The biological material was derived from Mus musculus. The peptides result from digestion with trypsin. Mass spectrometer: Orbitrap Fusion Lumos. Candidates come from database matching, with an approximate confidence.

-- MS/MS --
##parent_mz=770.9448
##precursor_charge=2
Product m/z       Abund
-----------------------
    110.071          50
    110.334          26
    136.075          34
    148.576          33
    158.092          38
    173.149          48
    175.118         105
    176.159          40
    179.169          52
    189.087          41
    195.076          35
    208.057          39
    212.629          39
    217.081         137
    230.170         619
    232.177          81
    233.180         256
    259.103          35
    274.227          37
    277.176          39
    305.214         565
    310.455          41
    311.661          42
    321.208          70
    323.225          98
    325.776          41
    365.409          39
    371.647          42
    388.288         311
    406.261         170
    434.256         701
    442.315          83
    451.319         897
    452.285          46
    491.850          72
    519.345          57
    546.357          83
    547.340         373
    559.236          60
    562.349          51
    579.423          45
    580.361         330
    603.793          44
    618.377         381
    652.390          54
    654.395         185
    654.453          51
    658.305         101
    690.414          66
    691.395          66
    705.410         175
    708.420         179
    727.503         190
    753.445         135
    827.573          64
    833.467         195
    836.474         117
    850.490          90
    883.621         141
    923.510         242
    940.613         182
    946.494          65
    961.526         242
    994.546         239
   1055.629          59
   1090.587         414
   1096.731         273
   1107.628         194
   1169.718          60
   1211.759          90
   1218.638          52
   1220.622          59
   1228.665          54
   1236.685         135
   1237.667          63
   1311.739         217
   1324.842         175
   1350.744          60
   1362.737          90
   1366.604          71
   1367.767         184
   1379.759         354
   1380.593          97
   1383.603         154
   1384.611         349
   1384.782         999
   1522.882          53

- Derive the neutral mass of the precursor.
  A neutral mass of 1539.875 Da follows from (m/z − 1.00728) × 2.

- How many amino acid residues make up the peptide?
  It has 8 residues.

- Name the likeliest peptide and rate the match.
  - [TMTpro]-ELASQQEK[TMTpro] (confident)

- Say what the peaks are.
    305.214 cleaved tag
  406.261 a1
  434.256 b1
  451.319 y1
  519.345 a2
  547.340 b2
  562.349 y2-H2O
  580.361 y2
  618.377 b3
  690.414 y3-H2O
  691.395 y3-NH3
  705.410 b4
  708.420 y3
  833.467 b5
  836.474 y4
  923.510 y5
  961.526 b6
  994.546 y6
  1107.628 y7

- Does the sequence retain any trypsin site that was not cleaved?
  Count: 0.

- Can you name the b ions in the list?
  b1, b2, b3, b4, b5 and b6.